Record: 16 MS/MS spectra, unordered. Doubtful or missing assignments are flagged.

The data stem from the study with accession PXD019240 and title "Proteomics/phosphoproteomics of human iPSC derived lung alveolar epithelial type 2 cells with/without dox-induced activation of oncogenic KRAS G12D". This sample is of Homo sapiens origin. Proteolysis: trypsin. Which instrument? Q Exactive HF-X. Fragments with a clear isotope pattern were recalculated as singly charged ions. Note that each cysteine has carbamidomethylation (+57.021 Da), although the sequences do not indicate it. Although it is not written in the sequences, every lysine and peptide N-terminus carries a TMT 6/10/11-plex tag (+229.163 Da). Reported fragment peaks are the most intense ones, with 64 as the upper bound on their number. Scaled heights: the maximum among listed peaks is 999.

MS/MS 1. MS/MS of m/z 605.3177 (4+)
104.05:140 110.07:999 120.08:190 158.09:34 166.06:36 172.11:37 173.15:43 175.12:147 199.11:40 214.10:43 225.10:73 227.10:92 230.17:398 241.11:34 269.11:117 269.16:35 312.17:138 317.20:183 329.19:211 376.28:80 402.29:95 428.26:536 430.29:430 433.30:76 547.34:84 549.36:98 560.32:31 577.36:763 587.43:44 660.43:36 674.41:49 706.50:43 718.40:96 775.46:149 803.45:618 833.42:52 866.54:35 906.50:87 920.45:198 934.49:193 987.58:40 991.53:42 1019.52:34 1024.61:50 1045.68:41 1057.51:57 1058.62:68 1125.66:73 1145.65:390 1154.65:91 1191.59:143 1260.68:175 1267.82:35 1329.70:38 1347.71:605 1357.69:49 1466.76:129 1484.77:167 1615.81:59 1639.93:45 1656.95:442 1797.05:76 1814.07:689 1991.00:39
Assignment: SIFPEMHSDSASKDVPGR 99%
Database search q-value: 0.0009
Neutral mass: 2417.242 Da
Residues whose order the peaks leave open: S12-D14, P16-G17
Peak identities: y1 175.12; y3 329.19; y4 428.26; y7 987.58; y8 1058.62; y9 1145.65; y10 1260.68; y11 1347.71; y12 1484.77; y13 1615.81; b1 317.20; b2 430.29; b3 577.36; b4 674.41; b5 803.45; b6 934.49; b14 1991.00; y1-17 158.09; y3-17 312.17; y11-18 1329.70; y12-18 1466.76; a2 402.29; a3 549.36; a5 775.46; a6 906.50; PE-28 internal 199.11; HS internal 225.10; PE internal 227.10; MH-28 internal 241.11; MH internal 269.11; SKD internal 560.32; imm M 104.05; imm H 110.07; imm F 120.08; intact tag 230.17

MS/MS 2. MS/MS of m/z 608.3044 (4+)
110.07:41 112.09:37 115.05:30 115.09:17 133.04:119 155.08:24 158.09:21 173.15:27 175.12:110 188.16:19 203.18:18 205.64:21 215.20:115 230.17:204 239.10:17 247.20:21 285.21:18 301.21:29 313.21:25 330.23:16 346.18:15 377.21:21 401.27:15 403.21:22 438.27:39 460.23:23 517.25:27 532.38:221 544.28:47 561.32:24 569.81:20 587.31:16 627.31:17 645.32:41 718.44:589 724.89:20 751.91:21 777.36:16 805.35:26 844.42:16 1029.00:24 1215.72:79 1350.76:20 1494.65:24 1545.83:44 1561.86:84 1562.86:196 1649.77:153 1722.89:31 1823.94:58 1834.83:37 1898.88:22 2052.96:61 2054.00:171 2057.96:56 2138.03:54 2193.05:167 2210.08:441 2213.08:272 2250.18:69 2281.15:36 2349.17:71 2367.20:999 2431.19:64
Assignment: M[+15.9949]ACTCPNCKDGEKR 90%
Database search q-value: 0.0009
Neutral mass: 2429.188 Da
Residues whose order the peaks leave open: A2-C5, P6-N7, C8-D10, G11-E12
Peak identities: y1 175.12; y2 532.38; y4 718.44; y7 1350.76; y9 1561.86; y13 2054.00; b1 377.21; y1-17 158.09; b3-64 544.28; b4-64 645.32; b5-64 805.35; b12-64 1834.83; PNCKD internal 844.42; imm R-17 112.09; imm C(cam) 133.04; intact tag 230.17

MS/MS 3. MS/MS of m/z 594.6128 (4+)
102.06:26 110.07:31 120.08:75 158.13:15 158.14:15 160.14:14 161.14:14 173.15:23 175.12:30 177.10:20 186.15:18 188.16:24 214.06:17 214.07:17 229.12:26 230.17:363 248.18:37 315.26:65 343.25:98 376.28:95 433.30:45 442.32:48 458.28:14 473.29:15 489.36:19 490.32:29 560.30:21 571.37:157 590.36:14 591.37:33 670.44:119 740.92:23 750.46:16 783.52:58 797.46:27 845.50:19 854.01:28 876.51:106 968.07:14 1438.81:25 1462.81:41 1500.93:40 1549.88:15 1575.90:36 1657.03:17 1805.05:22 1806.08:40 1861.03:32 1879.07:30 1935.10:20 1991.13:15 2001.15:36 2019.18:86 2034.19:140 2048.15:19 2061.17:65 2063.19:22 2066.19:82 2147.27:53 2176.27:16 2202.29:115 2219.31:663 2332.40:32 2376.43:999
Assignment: IVEVLLMKDRETNK 99%
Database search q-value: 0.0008
Neutral mass: 2374.422 Da
Residues whose order the peaks leave open: L6-D9, R10-E11
Peak identities: y1 376.28; y2 490.32; y3 591.37; y5 876.51; b1 343.25; b2 442.32; b3 571.37; b4 670.44; b5 783.52; y2-17 473.29; y8-17 1462.81; y9-17 1575.90; a1 315.26; precursor-17^4 590.36; imm E 102.06; intact tag 230.17

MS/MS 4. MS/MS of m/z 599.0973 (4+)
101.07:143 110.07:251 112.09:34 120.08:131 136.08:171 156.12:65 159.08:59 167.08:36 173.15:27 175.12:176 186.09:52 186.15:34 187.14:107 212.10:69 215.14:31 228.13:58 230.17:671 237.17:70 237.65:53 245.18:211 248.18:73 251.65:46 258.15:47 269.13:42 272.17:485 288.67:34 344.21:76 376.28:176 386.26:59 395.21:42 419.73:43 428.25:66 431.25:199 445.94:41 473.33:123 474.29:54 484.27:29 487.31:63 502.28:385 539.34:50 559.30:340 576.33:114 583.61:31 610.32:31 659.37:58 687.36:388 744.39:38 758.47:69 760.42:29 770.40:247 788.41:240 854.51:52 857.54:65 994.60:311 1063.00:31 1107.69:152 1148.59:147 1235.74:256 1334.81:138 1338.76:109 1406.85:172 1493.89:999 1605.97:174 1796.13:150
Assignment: NSAGQTLSAVQLHVKEPR 99%
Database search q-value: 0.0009
Neutral mass: 2392.360 Da
Residues whose order the peaks leave open: L7-A9, K15-E16
Peak identities: y1 175.12; y2 272.17; y4 758.47; y5 857.54; y6 994.60; y7 1107.69; y8 1235.74; y9 1334.81; y12 1605.97; b1 344.21; b2 431.25; b3 502.28; b4 559.30; b5 687.36; b6 788.41; b3-18 484.27; b6-18 770.40; a3 474.29; a5 659.37; a6 760.42; SA internal 159.08; GQ internal 186.09; TL-28 internal 187.14; TL internal 215.14; VQ internal 228.13; SAV internal 258.15; KE internal 487.31; imm Q 101.07; imm H 110.07; imm R-17 112.09; intact tag 230.17

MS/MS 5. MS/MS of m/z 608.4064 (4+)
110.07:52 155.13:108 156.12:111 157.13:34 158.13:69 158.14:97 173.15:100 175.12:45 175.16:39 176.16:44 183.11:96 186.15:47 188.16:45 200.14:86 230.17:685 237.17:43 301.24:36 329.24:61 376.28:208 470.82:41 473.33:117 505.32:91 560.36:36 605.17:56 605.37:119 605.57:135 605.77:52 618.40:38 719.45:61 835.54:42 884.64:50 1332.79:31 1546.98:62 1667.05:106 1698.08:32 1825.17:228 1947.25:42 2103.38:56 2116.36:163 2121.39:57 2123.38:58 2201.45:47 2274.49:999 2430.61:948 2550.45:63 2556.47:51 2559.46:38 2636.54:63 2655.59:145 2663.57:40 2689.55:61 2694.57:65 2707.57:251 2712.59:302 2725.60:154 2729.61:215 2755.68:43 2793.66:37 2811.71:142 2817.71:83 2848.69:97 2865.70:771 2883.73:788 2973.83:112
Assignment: VVVKPEKTEKK 90%
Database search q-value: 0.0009
Neutral mass: 2429.596 Da
Residues whose order the peaks leave open: V2-K4, P5-E9
Peak identities: y1 376.28; y7 1546.98; b1 329.24; b4 884.64; b9 1698.08; a1 301.24; precursor 2430.61; intact tag 230.17

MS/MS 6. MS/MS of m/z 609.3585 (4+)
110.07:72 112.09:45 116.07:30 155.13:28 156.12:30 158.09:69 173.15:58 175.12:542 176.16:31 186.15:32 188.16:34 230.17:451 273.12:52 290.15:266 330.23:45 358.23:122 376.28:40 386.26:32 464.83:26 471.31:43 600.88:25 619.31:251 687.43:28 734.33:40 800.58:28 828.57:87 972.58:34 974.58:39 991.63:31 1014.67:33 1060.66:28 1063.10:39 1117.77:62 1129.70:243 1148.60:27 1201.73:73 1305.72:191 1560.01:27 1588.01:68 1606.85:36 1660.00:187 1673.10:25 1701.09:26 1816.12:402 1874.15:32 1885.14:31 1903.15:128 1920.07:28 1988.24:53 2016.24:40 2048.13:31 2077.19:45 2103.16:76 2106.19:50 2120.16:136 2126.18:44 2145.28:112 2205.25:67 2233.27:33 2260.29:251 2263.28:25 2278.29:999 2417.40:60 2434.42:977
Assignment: QLKVSDTKIDSIEDR 99%
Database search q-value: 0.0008
Neutral mass: 2433.405 Da
Residues whose order the peaks leave open: V4-S5, T7-K8
Peak identities: y1 175.12; y2 290.15; y5 619.31; y6 734.33; y9 1305.72; y12 1606.85; y14 2077.19; b1 358.23; b2 471.31; b3 828.57; b5 1014.67; b6 1129.70; b8 1588.01; b9 1701.09; b10 1816.12; b11 1903.15; b12 2016.24; b13 2145.28; b14 2260.29; y1-17 158.09; y2-17 273.12; b11-18 1885.14; a1 330.23; a3 800.58; a8 1560.01; a9 1673.10; a12 1988.24; precursor 2434.42; DTKI internal 687.43; imm R-17 112.09; intact tag 230.17

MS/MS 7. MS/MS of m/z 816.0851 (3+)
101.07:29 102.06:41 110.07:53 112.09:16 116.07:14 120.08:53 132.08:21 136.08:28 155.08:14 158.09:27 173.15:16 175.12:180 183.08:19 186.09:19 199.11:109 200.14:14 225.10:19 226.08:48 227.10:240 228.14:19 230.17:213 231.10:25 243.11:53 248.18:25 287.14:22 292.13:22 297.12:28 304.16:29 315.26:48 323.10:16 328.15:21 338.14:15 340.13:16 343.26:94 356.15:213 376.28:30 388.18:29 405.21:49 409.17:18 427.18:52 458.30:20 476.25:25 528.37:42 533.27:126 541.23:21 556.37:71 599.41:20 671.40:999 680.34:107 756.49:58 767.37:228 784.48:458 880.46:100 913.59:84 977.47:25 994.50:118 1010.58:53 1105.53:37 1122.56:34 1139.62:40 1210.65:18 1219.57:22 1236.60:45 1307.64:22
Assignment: INVDIPEEANQNLSFGATER 99%
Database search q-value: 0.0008
Neutral mass: 2445.233 Da
Residues whose order the peaks leave open: N2-V3, P6-E7
Peak identities: y1 175.12; y2 304.16; y3 405.21; y4 476.25; y5 533.27; y6 680.34; y7 767.37; y8 880.46; y9 994.50; y10 1122.56; y11 1236.60; y12 1307.64; b1 343.26; b3 556.37; b4 671.40; b5 784.48; b7 1010.58; b8 1139.62; b9 1210.65; y1-17 158.09; y2-17 287.14; y3-17 388.18; y9-17 977.47; y10-17 1105.53; y11-17 1219.57; a1 315.26; a3 528.37; a5 756.49; AN internal 186.09; PE-28 internal 199.11; NL-28 internal 200.14; PE internal 227.10; NL internal 228.14; TE internal 231.10; NQ internal 243.11; SFG internal 292.13; PEE-18 internal 338.14; PEE internal 356.15; PEEA internal 427.18; PEEAN internal 541.23; imm Q 101.07; imm E 102.06; imm R-17 112.09; imm F 120.08; intact tag 230.17

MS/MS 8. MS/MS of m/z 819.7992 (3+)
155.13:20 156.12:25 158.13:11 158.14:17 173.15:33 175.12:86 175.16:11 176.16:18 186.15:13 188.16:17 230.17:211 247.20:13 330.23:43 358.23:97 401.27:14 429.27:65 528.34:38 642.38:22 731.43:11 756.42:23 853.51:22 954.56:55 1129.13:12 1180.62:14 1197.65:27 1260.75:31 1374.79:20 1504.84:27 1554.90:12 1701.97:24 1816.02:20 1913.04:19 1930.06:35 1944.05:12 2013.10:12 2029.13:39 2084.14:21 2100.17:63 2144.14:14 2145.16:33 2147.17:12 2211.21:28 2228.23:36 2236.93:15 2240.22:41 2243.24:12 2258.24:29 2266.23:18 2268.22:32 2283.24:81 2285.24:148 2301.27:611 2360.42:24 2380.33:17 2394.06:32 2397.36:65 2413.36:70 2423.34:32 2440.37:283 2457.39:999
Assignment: QAVNNFKNETGYTKR 99%
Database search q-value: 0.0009
Neutral mass: 2456.376 Da
Residues whose order the peaks leave open: G11-K14
Peak identities: y1 175.12; y5 853.51; y6 954.56; y8 1197.65; y9 1554.90; y10 1701.97; y11 1816.02; y12 1930.06; y13 2029.13; y14 2100.17; b1 358.23; b2 429.27; b3 528.34; b4 642.38; b5 756.42; b7 1260.75; b8 1374.79; y8-17 1180.62; y12-17 1913.04; a1 330.23; a2 401.27; precursor 2457.39; intact tag 230.17

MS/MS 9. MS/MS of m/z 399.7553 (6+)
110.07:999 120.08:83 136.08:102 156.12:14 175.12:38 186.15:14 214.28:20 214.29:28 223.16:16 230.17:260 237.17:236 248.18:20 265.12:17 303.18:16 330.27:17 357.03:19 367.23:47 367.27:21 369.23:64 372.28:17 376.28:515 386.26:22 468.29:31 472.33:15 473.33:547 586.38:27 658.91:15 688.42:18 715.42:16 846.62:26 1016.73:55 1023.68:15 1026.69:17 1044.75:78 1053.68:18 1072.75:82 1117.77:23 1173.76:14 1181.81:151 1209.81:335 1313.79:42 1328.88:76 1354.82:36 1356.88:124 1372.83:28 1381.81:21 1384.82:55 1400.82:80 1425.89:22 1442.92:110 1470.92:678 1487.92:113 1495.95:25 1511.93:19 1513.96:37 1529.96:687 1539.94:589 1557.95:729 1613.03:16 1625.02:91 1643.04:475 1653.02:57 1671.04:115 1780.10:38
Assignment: QKKHFNSLHIPK 99%
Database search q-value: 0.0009
Neutral mass: 2392.488 Da
Residues whose order the peaks leave open: Q1-K3, H9-I10
Peak identities: y1 376.28; y2 473.33; y2^2 237.17; b3 1072.75; b4 1209.81; b5 1356.88; b6 1470.92; b7 1557.95; b8 1671.04; b7-18 1539.94; b8-18 1653.02; a3 1044.75; a4 1181.81; a5 1328.88; a6 1442.92; a7 1529.96; a8 1643.04; imm H 110.07; imm F 120.08; intact tag 230.17

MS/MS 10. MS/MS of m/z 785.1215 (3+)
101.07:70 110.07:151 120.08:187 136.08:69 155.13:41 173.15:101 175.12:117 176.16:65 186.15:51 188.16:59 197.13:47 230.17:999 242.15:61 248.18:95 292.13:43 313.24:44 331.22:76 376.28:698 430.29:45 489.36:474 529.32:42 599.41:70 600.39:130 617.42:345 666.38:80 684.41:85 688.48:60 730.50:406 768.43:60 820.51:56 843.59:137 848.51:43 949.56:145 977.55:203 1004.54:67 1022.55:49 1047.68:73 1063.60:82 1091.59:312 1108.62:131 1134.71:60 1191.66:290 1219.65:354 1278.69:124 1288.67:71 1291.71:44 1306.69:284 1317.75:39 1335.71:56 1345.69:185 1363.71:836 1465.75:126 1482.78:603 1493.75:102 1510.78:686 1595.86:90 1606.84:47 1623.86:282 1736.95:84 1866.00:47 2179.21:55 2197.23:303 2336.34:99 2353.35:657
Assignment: TKCENQSGFILQLK 99%
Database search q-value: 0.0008
Neutral mass: 2352.343 Da
Residues whose order the peaks leave open: none
Peak identities: y1 376.28; y2 489.36; y3 617.42; y4 730.50; y5 843.59; y7 1047.68; y8 1134.71; b1 331.22; b2 688.48; b3 848.51; b4 977.55; b5 1091.59; b6 1219.65; b7 1306.69; b8 1363.71; b9 1510.78; b10 1623.86; b11 1736.95; y3-18 599.41; y3-17 600.39; b7-18 1288.67; b8-18 1345.69; b9-17 1493.75; b10-17 1606.84; a3 820.51; a4 949.56; a5 1063.60; a6 1191.66; a7 1278.69; a8 1335.71; a9 1482.78; a10 1595.86; precursor 2353.35; LQ internal 242.15; SGF internal 292.13; imm Q 101.07; imm F 120.08; intact tag 230.17

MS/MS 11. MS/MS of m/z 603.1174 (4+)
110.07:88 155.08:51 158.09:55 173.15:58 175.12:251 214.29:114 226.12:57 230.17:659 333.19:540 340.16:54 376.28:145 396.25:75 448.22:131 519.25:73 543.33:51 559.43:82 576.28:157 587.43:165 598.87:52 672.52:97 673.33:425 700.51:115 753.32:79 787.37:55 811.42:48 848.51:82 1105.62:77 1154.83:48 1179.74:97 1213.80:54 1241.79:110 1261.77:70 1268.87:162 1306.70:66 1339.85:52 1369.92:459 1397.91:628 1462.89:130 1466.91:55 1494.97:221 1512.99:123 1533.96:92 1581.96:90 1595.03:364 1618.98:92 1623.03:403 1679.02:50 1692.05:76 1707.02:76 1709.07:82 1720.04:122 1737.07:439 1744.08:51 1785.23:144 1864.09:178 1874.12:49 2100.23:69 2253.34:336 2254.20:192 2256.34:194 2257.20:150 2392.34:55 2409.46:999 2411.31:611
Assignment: KTSESKNVGSTGVAK 90%
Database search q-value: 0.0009
Neutral mass: 2408.440 Da
Residues whose order the peaks leave open: T2-N7, S10-G12, V13-A14
Peak identities: y1 376.28; y6^2 396.25; y7 848.51; b1 587.43; b7 1462.89; b9 1618.98; b12 1864.09; a1 559.43; precursor-17^4 598.87; precursor 2409.46; intact tag 230.17

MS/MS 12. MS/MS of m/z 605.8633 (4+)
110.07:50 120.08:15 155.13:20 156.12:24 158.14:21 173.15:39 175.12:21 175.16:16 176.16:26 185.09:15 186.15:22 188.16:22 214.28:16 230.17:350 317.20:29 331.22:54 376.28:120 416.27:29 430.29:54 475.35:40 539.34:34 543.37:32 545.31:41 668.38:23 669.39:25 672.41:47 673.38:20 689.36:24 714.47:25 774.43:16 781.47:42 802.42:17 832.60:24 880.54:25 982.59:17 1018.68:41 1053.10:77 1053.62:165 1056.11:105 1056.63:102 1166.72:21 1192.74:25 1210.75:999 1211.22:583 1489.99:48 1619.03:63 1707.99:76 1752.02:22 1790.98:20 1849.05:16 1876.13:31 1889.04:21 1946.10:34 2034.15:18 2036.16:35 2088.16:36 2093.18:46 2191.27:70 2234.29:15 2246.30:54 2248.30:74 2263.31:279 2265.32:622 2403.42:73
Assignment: SVEQEENKWKVK 90%
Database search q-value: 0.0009
Neutral mass: 2419.424 Da
Residues whose order the peaks leave open: N7-K8
Peak identities: y1 376.28; y2 475.35; y3 832.60; y4 1018.68; y6 1489.99; y7 1619.03; y9 1876.13; b1 317.20; b2 416.27; b3 545.31; b4 673.38; b5 802.42; b10 1946.10; intact tag 230.17

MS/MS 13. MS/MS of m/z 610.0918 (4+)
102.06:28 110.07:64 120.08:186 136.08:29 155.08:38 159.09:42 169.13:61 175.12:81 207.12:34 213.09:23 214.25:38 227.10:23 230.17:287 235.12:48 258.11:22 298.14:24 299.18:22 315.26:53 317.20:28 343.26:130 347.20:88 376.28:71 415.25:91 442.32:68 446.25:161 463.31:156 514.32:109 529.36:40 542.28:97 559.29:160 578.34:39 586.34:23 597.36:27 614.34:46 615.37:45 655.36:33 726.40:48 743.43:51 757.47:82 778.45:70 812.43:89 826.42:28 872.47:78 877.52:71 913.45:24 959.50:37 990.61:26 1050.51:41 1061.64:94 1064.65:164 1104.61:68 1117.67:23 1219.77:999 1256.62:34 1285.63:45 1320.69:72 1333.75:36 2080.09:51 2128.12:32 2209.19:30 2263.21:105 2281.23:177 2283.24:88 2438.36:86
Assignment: SWKEDSEWQASLRK 90%
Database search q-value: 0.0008
Neutral mass: 2436.338 Da
Residues whose order the peaks leave open: W2-D5, S6-E7, W8-R13
Peak identities: y1 376.28; y7 1117.67; y9 1333.75; b1 317.20; b5 1104.61; b7 1320.69; imm E 102.06; imm W 159.09; intact tag 230.17

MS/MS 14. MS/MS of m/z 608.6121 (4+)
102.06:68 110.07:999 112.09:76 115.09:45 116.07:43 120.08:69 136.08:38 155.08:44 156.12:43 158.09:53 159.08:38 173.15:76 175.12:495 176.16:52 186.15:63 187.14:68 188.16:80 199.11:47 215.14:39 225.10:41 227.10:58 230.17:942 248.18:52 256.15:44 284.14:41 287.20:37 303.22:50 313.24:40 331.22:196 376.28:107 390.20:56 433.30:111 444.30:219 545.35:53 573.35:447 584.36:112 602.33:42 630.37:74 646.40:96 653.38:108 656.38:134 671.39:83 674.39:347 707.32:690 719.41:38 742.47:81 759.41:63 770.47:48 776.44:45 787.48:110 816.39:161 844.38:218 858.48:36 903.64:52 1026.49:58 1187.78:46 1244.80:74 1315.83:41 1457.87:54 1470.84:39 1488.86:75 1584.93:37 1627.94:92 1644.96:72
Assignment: TLETLPEKSVVGTSSLRR 98%
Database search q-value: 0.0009
Neutral mass: 2430.419 Da
Residues whose order the peaks leave open: P6-S9, G12-R17
Peak identities: y1 175.12; y7 776.44; y13 1644.96; b1 331.22; b2 444.30; b3 573.35; b4 674.39; b5 787.48; b9 1457.87; y1-17 158.09; y7-17 759.41; y8-17 858.48; y13-17 1627.94; b4-18 656.38; a1 303.22; a3 545.35; a4 646.40; PEK internal 584.36; PEKS internal 671.39; PEKSV internal 770.47; imm E 102.06; imm R-17 112.09; intact tag 230.17

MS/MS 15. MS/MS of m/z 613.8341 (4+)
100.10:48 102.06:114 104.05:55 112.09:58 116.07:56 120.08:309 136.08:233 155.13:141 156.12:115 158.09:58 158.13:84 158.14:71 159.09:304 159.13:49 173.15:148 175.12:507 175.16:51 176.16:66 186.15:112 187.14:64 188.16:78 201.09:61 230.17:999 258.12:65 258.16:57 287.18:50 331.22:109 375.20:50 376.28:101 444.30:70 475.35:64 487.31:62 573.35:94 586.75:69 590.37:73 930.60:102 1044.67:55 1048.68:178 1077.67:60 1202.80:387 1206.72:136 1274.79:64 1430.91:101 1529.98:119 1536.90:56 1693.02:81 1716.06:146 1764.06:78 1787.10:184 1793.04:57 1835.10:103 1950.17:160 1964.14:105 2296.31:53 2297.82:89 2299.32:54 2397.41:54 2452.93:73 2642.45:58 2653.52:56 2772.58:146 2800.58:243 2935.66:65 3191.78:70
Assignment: ALGDSSPSQAMQEYIAVVK 60%; alternatively none of these 40%
Neutral mass: 2451.307 Da
Peak identities: y1 376.28; y2 475.35; imm E 102.06; imm M 104.05; imm Y 136.08; intact tag 230.17

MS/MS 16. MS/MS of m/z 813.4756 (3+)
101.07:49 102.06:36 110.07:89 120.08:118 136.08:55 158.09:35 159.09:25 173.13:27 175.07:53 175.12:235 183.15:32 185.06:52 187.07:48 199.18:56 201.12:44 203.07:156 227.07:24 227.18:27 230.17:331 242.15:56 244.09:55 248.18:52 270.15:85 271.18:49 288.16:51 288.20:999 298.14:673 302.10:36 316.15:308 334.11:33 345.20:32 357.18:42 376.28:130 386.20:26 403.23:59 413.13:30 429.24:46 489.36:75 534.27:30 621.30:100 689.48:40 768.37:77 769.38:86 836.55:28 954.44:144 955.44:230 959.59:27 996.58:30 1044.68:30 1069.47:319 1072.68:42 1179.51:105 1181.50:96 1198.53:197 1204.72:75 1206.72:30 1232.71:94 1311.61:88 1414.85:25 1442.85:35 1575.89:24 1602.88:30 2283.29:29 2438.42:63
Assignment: DVGKTLCPLCFSILK 90%
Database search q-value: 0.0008
Neutral mass: 2437.405 Da
Residues whose order the peaks leave open: V2-T5, P8-L9, S12-I13
Peak identities: y1 376.28; y2 489.36; y4 689.48; y5 836.55; y6 996.58; y8 1206.72; b1 345.20; b5 959.59; b6 1072.68; b7 1232.71; b9 1442.85; b10 1602.88; a6 1044.68; a7 1204.72; a9 1414.85; precursor 2438.42; imm F 120.08; intact tag 230.17